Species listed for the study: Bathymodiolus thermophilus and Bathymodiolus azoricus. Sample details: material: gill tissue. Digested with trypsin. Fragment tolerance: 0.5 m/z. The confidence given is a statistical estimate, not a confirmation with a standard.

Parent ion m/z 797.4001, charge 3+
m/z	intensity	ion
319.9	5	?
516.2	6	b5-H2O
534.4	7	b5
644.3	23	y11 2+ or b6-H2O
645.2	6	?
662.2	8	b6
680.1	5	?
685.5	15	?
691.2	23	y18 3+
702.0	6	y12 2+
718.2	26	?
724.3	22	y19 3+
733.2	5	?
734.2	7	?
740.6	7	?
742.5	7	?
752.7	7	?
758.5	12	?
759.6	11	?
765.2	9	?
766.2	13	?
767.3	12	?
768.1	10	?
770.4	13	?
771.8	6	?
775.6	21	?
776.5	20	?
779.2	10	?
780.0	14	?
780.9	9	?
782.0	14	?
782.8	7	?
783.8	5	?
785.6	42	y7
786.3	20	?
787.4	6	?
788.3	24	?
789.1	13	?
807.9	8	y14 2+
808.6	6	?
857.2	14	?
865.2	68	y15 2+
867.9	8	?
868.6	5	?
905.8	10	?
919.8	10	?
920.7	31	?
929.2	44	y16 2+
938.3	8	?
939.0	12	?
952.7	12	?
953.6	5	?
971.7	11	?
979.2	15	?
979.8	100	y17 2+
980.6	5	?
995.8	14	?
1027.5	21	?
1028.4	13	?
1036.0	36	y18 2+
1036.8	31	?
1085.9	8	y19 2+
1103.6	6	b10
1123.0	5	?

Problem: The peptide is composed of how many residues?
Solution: Residues: 21.

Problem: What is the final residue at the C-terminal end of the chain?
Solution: Lysine (K).

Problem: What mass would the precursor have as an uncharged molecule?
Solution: The calculation (m/z − 1.00728) × 3 returns 2389.178 Da.

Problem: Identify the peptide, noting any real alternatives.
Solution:
#1 GYVLTQNPDDAHFM[Oxidation]LQANVLK, probability 99%